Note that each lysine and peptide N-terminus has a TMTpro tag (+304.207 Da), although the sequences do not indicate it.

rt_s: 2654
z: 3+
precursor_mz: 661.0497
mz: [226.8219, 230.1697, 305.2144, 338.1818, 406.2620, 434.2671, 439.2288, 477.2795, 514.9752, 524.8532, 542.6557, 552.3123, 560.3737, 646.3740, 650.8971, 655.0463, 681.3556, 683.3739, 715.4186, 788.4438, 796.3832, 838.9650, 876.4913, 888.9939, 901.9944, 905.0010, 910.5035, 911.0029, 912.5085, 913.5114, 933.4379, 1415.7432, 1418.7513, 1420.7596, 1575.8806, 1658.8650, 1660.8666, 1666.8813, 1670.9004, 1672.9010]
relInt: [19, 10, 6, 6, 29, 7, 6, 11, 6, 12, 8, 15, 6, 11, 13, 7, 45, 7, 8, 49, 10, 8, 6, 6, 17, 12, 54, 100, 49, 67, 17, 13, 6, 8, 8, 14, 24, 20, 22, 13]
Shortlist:
1) TPIKHDEITYR: high, 99%
Mods: only the fixed ones
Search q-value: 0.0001
From protein: AMP-ligase (Bd3151, Q6MIK4)
Location: 285-295
Observed mass: 1980.127 Da
Order not shown by the fragments: P2-I3, Y10-R11
Peak labels:
* 338.18 = y2 +YR
* 439.23 = y3 +T
* 552.31 = y4 +I
* 681.36 = y5 +E
* 796.38 = y6 +D
* 933.44 = y7 +H
* 683.37 = y8++ +K
* 1575.88 = y10 +PI
* 788.44 = y10++
* 406.26 = b1 +T
* 524.85 = b4++ +PIK
* 650.90 = b6++ +HD
* 715.42 = b7++ +E
* 655.05 = prec-H2O+++
* 305.21 = cleaved tag

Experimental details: Organism of origin: Bdellovibrio bacteriovorus HD100. Recorded for this sample: strain: HD100 and K-12 MG1655; material: cell pellet; genotype: wild type; medium: Ca/HEPES buffer. Enzymatic digestion was performed using trypsin. The instrument was Orbitrap Fusion Lumos.